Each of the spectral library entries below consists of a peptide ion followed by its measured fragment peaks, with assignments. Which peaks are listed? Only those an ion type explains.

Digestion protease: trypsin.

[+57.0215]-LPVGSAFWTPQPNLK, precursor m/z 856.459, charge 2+
268.161 (12) [b2]
341.179 (28) [PVGS internal]
367.235 (28) [b3]
471.287 (64) [y4]
483.286 (13) [a5]
511.279 (40) [b5]
564.305 (22) [b6-H2O]
582.315 (61) [b6]
696.397 (122) [y6]
797.451 (61) [y7]
915.475 (22) [b8]
983.522 (19) [y8]
1130.604 (19) [y9]
1541.806 (269) [y14]
1711.908 (999) [precursor]
Estimated confidence: high

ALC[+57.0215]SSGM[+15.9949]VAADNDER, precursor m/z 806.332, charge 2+
317.165 (12) [a3]
345.157 (94) [b3]
432.186 (13) [b4]
501.208 (18) [b5-H2O]
519.218 (55) [b5]
533.225 (65) [y4]
558.229 (16) [b6-H2O]
576.238 (24) [b6]
648.256 (85) [y5]
705.274 (19) [b7-H2O]
719.290 (195) [y6]
723.277 (77) [b7]
790.326 (242) [y7]
794.349 (19) [a8]
822.343 (83) [b8]
889.396 (156) [y8]
893.380 (65) [b9]
964.413 (27) [b10]
1036.434 (30) [y9]
1093.452 (41) [y10]
1180.494 (47) [y11]
1193.492 (17) [b12]
1267.529 (17) [y12]
1427.543 (321) [y13]
1540.632 (44) [y14]
1611.665 (999) [precursor]
Estimated confidence: very high